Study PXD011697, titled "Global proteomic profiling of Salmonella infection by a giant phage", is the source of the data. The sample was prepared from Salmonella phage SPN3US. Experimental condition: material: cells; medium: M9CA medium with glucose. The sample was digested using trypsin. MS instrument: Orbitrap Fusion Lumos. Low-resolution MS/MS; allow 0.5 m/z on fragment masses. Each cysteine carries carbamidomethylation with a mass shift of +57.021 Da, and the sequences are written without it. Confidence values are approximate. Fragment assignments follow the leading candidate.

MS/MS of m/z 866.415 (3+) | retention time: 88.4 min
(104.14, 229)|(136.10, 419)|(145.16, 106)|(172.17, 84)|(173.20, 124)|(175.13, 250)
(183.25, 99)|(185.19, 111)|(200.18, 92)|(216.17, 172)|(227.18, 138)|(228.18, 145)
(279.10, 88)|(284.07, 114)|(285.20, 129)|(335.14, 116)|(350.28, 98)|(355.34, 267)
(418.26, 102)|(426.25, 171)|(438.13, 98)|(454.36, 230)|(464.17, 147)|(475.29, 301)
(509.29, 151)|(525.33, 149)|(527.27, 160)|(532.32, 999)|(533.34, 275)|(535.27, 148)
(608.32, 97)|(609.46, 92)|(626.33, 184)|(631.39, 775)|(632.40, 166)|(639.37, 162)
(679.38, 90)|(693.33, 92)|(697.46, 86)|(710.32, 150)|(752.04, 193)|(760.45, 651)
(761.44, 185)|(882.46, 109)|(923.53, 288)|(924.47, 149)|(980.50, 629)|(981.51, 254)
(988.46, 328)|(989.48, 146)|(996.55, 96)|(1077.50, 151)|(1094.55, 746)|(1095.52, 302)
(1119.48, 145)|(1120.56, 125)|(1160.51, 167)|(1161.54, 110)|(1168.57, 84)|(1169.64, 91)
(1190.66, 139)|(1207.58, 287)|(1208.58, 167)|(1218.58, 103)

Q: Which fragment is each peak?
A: 532.32 is y6; 631.39 is y7; 1094.55 is y11; 760.45 is y8; 980.50 is y10; 136.10 is Y immonium; 1095.52 is y11 13C; 475.29 is y5; 923.53 is y9; 1207.58 is y12; 533.34 is y6 13C; 981.51 is y10 13C; 175.13 is y1; 104.14 is M immonium; 761.44 is y8 13C; 626.33 is b7; 1160.51 is b12; 1208.58 is y12 13C; 632.40 is y7 13C; 527.27 is b6; 509.29 is b6-H2O; 1077.50 is y11-NH3; 924.47 is y9 13C; 173.20 is b2; 1161.54 is b12 13C; 882.46 is b10; 145.16 is a2; 418.26 is y4; 438.13 is b5-H2O; 608.32 is b7-H2O; 679.38 is b8-H2O; 697.46 is b8

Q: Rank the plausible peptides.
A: TAPEGAVANAYDMVINGYEVGGGSVR
Confidence: 99%
Could also be: nothing close